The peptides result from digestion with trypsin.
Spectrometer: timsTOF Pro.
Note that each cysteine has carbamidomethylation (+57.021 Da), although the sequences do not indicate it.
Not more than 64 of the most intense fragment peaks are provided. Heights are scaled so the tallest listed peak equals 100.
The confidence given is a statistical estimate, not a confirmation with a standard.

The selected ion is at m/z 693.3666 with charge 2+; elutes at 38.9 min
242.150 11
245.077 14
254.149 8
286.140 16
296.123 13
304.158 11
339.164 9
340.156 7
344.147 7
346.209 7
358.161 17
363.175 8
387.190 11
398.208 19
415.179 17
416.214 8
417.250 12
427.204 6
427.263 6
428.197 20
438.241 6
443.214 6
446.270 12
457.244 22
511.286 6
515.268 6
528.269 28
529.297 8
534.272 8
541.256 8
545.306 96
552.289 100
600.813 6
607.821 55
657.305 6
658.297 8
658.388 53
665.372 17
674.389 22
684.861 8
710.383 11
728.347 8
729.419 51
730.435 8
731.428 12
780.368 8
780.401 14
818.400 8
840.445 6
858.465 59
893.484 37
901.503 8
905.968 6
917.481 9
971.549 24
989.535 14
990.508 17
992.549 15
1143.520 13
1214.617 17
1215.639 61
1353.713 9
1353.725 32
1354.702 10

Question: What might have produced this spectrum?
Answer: AVDELEALGAIER - 0.99

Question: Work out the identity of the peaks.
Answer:
| m/z | ion |
|---|---|
| 242.150 | internal ALG |
| 286.140 | b(3) |
| 304.158 | y(2) |
| 344.147 | internal VDE |
| 358.161 | internal DEL |
| 387.190 | a(4) |
| 415.179 | b(4) |
| 417.250 | y(3) |
| 443.214 | internal ELEA |
| 528.269 | b(5) |
| 545.306 | y(5) |
| 657.305 | b(6) |
| 658.388 | y(6) |
| 684.861 | prec-NH3 2+ |
| 728.347 | b(7) |
| 729.419 | y(7) |
| 840.445 | y(8)-H2O |
| 858.465 | y(8) |
| 971.549 | y(9) |
| 1215.639 | y(11) |

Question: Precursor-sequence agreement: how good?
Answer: That is an error of -0.8 ppm, since the calculated m/z is 693.3672.